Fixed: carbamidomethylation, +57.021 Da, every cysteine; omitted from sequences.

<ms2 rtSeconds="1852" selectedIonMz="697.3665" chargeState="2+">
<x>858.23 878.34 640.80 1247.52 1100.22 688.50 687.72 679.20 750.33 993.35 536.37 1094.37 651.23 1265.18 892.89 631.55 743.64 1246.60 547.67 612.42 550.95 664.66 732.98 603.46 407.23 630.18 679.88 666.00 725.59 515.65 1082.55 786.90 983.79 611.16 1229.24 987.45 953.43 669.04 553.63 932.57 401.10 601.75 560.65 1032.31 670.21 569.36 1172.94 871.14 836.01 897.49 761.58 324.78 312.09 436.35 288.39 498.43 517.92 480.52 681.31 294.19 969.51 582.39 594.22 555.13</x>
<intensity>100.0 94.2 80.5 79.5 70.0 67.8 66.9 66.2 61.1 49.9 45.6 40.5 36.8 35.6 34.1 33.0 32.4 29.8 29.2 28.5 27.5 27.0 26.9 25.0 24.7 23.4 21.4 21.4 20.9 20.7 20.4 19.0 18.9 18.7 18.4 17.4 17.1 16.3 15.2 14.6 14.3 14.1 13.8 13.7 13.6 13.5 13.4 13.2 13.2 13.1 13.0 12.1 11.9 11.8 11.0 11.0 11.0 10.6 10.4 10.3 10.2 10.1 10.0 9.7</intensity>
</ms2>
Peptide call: LGETDKVDELFK (0.99)
PTMs: none
Monoisotopic mass: 1392.7137 Da
Precursor error: +3.4 ppm
Bonds covered: 11 of 11
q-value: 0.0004
Source protein: Ribonucleoside-triphosphate reductase class III catalytic subunit (C8U37_11194, A0A2T5IJN1)
Species: Trichococcus patagoniensis
Order not shown by the fragments: none
Assigned peaks:
ion	m/z
y2	294.19
b4	401.10
y3	407.23
y4	536.37
y9++	547.67
y10++	612.42
y11++	640.80
y5	651.23
precursor-H2O++	688.50
y6	750.33
b8	858.23
y7	878.34
b9-H2O	969.51
b9	987.45
y8	993.35
b10-H2O	1082.55
y9	1094.37
b10	1100.22
b11	1247.52

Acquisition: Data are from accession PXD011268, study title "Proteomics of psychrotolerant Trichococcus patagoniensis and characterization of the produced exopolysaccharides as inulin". The sample was obtained from Trichococcus patagoniensis. Sample details: strain: DSM 18806T; material: cells; treatment: growth at 0 °C; extract: French press lysate, in-gel tryptic digest; fraction: gel slice b. Cleaved with trypsin. Peptides were fragmented with CID and the spectra were recorded on LTQ Orbitrap. MS2 resolution: low (0.5 m/z tolerance).